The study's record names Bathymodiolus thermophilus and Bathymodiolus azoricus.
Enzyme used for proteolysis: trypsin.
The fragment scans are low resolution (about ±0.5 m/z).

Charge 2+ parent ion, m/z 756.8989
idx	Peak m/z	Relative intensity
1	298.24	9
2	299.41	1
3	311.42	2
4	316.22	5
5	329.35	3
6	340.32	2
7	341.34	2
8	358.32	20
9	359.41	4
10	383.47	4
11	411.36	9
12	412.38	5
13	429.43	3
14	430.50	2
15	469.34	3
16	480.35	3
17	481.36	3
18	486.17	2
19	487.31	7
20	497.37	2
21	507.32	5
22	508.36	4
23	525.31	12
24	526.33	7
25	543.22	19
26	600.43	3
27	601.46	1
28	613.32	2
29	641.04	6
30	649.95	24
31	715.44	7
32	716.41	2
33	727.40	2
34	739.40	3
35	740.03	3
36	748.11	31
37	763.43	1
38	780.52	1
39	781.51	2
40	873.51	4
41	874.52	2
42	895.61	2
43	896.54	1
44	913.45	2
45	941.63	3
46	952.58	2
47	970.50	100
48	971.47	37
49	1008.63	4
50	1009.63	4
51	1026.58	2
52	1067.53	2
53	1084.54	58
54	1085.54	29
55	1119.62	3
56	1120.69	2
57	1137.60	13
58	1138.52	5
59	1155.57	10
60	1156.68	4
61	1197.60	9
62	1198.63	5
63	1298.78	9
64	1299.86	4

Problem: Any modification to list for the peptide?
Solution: No, none to report.

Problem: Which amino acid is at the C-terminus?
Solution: K = lysine.

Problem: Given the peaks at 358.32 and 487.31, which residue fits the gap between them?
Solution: Here the gap is 128.99, a match for glutamate (E) with its residue mass of 129.04.

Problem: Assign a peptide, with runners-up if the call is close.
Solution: TLTINPSADLEPNK
Reliability: firm

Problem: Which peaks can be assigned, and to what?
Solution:
- b3-H2O, 298.24
- b3, 316.22
- y3-H2O, 340.32
- y3, 358.32
- y3 isotope, 359.41
- b4-H2O, 411.36
- b4, 429.43
- y4-H2O, 469.34
- y4, 487.31
- b5-H2O, 525.31
- b5 or y10 2+, 543.22
- y5, 600.43
- y5 isotope, 601.46
- y12 2+, 649.95
- y6, 715.44
- y6 isotope, 716.41
- b7, 727.40
- p-H2O 2+, 748.11
- y8, 873.51
- y8 isotope, 874.52
- b9, 913.45
- y9-H2O, 952.58
- y9, 970.50
- y9 isotope, 971.47
- b10-H2O, 1008.63
- b10, 1026.58
- y10-NH3, 1067.53
- y10, 1084.54
- y10 isotope, 1085.54
- b11-H2O, 1137.60
- b11, 1155.57
- b11 isotope, 1156.68
- y11, 1197.60
- y11 isotope, 1198.63
- y12, 1298.78
- y12 isotope, 1299.86

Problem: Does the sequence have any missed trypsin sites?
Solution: None.

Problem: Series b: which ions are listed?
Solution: b3, b4, b7, b9, b10 and b11.

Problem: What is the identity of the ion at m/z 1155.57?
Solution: That's b11 at m/z 1155.57, in other words the first 11 residues (TLTINPSADLE), charge 1+.